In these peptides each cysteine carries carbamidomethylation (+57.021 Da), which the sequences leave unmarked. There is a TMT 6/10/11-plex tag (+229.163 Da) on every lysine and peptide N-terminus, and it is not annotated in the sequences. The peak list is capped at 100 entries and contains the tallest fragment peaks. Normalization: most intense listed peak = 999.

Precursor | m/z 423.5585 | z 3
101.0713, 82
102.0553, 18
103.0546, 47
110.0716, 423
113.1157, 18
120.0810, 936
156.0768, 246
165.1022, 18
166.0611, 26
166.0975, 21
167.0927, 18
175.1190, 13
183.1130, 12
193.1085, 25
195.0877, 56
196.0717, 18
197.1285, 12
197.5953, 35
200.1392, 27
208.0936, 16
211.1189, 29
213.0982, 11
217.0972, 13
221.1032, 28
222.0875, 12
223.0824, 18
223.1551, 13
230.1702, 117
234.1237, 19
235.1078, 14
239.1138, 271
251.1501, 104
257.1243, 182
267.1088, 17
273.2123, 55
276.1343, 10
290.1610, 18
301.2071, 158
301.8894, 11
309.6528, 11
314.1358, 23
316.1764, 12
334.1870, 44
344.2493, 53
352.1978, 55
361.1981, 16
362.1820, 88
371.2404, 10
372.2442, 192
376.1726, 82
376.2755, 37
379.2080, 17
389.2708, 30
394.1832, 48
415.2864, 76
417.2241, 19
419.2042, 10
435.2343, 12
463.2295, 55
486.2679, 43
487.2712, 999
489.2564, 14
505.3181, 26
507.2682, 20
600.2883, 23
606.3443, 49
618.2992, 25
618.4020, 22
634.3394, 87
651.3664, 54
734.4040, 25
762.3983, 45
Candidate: AADFQLHTH, 99%
Mods: only the fixed ones | Formula: C54[13C]4H86N15[15N]O16 | Error: +1.9 ppm | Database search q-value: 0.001 | Protein match: Non-selective voltage-gated ion channel VDAC3 (Vdac3, Q60931) | Order taken from the database: none
Explained peaks: 156.0768 (y1), 257.1243 (y2), 394.1832 (y3), 197.5953 (y3++), 507.2682 (y4), 301.2071 (b1), 372.2442 (b2), 487.2712 (b3), 634.3394 (b4), 762.3983 (b5), 239.1138 (y2-H2O), 376.1726 (y3-H2O), 489.2564 (y4-H2O), 618.2992 (y5-NH3), 309.6528 (y5-NH3++), 273.2123 (a1), 344.2493 (a2), 606.3443 (a4), 734.4040 (a5), 223.1551 (internal-LH-CO), 251.1501 (internal-LH), 276.1343 (internal-FQ), 334.1870 (internal-LHT-H2O), 352.1978 (internal-LHT), 379.2080 (internal-QLH), 101.0713 (imm Q), 110.0716 (imm H), 120.0810 (imm F), 230.1702 (whole tag)

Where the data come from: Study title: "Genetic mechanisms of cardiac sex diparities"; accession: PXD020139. Organism(s): Mus musculus. The sample: material: heart; mixed conditions: sexes and strains or genotypes in one TMT set; fraction: 3. The protein sample was treated with trypsin for digestion. Which instrument and fragmentation? Q Exactive HF and HCD.